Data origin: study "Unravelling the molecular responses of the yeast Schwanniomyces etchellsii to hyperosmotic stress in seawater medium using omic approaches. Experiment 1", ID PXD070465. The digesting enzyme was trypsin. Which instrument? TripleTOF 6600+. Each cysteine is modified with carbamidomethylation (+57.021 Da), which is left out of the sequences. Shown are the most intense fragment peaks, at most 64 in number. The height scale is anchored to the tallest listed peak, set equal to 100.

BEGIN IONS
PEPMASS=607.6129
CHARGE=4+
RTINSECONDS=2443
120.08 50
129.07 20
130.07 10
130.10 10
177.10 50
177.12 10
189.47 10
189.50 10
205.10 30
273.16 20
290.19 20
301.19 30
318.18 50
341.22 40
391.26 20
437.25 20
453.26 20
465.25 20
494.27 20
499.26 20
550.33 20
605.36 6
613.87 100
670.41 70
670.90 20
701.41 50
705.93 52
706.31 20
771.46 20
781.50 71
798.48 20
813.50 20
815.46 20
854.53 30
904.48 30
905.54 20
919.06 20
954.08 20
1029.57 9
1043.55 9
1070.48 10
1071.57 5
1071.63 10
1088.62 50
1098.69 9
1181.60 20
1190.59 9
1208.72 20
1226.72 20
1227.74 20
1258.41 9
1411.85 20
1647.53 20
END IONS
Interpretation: GFLFGPTLALALGAGFIPVRKPGK
Estimated confidence: probable, 90%
Also possible: none
Modifications: none
Elemental formula: C118H187N29O26
Error: +0.9 ppm
Intensity explained: 49%
Cleavages seen: 11 of 23
Measured neutral mass: 2426.422 Da
Ions assigned:
- int GA, 129.07
- b2, 205.10
- a3, 290.19
- y3, 301.19
- b3, 318.18
- y7^2+, 391.26
- b4, 465.25
- y12-NH3^2+, 605.36
- y12^2+, 613.87
- y13^2+, 670.41
- y14^2+, 705.93
- y7, 781.50
- b8-H2O, 815.46
- y17^2+, 854.53
- b9, 904.48
- b11, 1088.62
- y10, 1098.69
- y12, 1226.72